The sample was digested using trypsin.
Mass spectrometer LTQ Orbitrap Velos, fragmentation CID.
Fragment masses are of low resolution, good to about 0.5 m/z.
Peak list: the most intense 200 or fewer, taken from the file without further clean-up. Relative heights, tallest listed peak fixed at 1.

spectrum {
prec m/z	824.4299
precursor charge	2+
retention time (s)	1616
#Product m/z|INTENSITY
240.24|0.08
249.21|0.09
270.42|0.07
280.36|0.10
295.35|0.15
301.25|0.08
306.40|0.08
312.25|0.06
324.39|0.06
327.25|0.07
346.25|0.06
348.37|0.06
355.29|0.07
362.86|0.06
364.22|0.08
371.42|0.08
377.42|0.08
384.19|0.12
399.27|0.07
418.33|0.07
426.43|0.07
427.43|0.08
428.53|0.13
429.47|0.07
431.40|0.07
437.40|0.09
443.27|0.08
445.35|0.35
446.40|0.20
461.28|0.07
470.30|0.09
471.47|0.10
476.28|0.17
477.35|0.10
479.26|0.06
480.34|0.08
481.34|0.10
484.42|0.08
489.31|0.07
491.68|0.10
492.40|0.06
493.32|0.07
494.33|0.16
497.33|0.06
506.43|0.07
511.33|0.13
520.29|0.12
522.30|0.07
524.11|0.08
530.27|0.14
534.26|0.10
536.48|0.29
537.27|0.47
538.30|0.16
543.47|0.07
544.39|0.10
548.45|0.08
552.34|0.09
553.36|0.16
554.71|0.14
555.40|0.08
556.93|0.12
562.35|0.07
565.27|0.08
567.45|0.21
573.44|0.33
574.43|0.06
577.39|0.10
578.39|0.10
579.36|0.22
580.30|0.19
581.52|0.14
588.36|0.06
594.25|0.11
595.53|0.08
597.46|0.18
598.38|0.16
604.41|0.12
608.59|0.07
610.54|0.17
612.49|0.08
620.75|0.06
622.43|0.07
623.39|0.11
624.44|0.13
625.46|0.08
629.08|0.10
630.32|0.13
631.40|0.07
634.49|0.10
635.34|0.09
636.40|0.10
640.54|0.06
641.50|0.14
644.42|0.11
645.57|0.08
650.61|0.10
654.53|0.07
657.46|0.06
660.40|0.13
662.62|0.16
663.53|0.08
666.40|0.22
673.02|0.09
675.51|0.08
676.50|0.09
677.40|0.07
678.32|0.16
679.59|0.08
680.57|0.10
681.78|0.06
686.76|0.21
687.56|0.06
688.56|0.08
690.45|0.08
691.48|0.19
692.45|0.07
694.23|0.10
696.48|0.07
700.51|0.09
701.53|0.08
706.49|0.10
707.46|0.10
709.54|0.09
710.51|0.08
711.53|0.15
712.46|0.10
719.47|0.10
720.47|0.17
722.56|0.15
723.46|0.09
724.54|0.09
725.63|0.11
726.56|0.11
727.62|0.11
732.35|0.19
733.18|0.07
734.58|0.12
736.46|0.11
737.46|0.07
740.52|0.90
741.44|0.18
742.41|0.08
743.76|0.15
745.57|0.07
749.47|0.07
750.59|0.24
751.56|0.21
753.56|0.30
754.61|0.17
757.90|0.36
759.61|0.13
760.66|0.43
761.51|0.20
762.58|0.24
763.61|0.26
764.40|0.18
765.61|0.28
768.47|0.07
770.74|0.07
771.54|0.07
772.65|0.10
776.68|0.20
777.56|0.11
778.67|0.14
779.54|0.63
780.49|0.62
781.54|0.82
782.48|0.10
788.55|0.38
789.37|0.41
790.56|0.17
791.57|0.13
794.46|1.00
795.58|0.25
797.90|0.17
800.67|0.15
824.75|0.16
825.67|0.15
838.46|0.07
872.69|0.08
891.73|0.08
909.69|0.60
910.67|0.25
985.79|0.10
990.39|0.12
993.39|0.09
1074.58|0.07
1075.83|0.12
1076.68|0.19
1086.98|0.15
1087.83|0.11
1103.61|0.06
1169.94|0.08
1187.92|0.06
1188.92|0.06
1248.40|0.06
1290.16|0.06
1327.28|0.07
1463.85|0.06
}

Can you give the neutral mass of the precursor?
By the relation M = (m/z − 1.00728) × 2, M is 1646.845 Da.

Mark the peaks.
* 348.37 = y3 +NSK
* 445.35 = y4 +P
* 573.44 = y5 +K
* 686.76 = y6 +I
* 757.90 = y7 +A
* 872.69 = y8 +D
* 985.79 = y9 +L
* 1086.98 = y10 +T
* 1187.92 = y11 +T
* 789.37 = y15^2
* 461.28 = b5
* 562.35 = b6 +T
* 776.68 = b8 +TL
* 891.73 = b9 +D
* 1075.83 = b11 +AI
* 1169.94 = y11-H2O
* 443.27 = b5-H2O
* 544.39 = b6-H2O
* 574.43 = y5 M+1
* 687.56 = y6 M+1
* 777.56 = b8 M+1
* 1087.83 = y10 M+1

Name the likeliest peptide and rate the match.
1) ANSSTTTLDAIKPNSK (98%)

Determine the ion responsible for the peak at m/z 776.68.
The peak at m/z 776.68 comes from b8, that is, the first 8 residues (ANSSTTTL), charge 1+.

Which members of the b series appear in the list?
b5, b6, b8, b9 and b11.